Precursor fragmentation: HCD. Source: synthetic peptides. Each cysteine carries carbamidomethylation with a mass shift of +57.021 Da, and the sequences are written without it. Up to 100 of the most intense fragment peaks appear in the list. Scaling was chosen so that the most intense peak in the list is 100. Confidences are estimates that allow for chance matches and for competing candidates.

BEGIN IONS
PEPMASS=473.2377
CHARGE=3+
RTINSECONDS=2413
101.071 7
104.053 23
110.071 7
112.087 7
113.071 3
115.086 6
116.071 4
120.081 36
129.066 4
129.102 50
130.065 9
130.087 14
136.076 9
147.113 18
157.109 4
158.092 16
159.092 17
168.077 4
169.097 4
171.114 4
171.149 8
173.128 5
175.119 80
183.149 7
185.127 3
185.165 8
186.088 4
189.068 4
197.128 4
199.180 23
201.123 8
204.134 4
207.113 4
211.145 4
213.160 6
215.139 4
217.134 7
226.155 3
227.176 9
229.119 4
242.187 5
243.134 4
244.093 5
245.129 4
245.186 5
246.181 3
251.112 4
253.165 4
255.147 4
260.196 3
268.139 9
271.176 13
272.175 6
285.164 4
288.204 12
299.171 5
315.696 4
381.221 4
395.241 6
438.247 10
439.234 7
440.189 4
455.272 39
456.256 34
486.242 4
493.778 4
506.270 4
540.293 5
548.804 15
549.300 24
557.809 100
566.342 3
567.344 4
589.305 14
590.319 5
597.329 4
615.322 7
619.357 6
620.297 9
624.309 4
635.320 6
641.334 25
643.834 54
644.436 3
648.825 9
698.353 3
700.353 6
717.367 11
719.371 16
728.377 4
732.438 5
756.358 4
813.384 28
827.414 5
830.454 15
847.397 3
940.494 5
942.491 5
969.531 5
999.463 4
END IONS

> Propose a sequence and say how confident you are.
MGDQRLQDWLR
Reliability: near certain

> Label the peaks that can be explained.
101.07 -> imm. Q | 104.05 -> imm. M | 112.09 -> imm. R-NH3 | 157.11 -> y1-H2O | 158.09 -> y1-NH3 | 159.09 -> imm. W | 175.12 -> y1 | 189.07 -> b2 | 271.18 -> y2-NH3 | 288.20 -> y2 | 493.78 -> y7++ | 548.80 -> y8-H2O++ | 549.30 -> y8-NH3++ | 557.81 -> y8++ | 589.31 -> y4 | 615.32 -> y9++ | 635.32 -> y10-NH3++ | 643.83 -> y10++ | 717.37 -> y5 | 830.45 -> y6 | 969.53 -> y7-NH3

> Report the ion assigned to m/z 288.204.
Peak m/z 288.204 -> y2: the last 2 residues (LR), charge 1+.

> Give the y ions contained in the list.
y1, y2, y4, y5, y6, y7, y8, y9 and y10.

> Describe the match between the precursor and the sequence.
Calc. m/z 473.2383, error -1.4 ppm.